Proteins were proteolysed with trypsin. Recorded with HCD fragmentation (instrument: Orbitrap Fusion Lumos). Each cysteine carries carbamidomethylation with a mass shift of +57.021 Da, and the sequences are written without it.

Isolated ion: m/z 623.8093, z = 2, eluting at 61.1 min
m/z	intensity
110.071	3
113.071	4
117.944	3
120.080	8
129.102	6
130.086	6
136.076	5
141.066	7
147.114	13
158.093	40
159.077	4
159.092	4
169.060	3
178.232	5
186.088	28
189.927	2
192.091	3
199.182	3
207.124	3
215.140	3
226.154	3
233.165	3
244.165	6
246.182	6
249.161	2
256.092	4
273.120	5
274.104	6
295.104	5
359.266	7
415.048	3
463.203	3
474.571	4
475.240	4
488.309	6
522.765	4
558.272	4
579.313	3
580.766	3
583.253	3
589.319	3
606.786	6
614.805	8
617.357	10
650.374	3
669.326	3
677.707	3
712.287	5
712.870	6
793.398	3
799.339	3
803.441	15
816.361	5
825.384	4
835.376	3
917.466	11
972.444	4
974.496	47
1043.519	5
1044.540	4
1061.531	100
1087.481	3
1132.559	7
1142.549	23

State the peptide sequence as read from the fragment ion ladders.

For precursor m/z 623.8093 and charge 2+: neutral mass 1245.604 Da.

y ladder, starting at 19.018 for water plus a proton, read from the C-terminus:
y1 147.114: +128.096 = K
y2 246.182: +99.068 = V
y3 359.266: +113.084 = L/I
y4 488.309: +129.043 = E
y5 617.357: +129.048 = E
y7 917.466: +300.109 = perhaps H + Y, or N + W (order unknown)
y8 974.496: +57.030 = G
y9 1061.531: +87.035 = S
y10 1132.559: +71.028 = A
Mass difference, last y ion to MH+: 114.05 = N

Beginning at a proton (1.007), read the b ions from the N-terminus:
b2 186.088: +185.081 = perhaps A + N, or G + Q (order unknown)
b3 273.120: +87.032 = S

Sequence with mass gaps: NASG[300.109]EELVK. I and L are not distinguished.

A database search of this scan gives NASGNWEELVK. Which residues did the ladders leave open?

300.109 Da is NW, whose residues add up to 300.122.
The whole peptide comes to 1245.599 Da, against 1245.604 measured.

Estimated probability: 0.99
Interpreted peaks: 147.114 is y1; 246.182 is y2; 359.266 is y3; 488.309 is y4; 617.357 is y5; 917.466 is y7; 974.496 is y8; 1061.531 is y9; 1132.559 is y10; 186.088 is b2; 273.120 is b3; 129.102 is y1-H2O; 130.086 is y1-NH3; 1043.519 is y9-H2O; 558.272 is y10-NH3++; 169.060 is b2-NH3; 256.092 is b3-NH3; 158.093 is a2; 614.805 is parent-H2O++; 141.066 is int. AS-H2O; 159.077 is int. AS; 159.092 is imm. W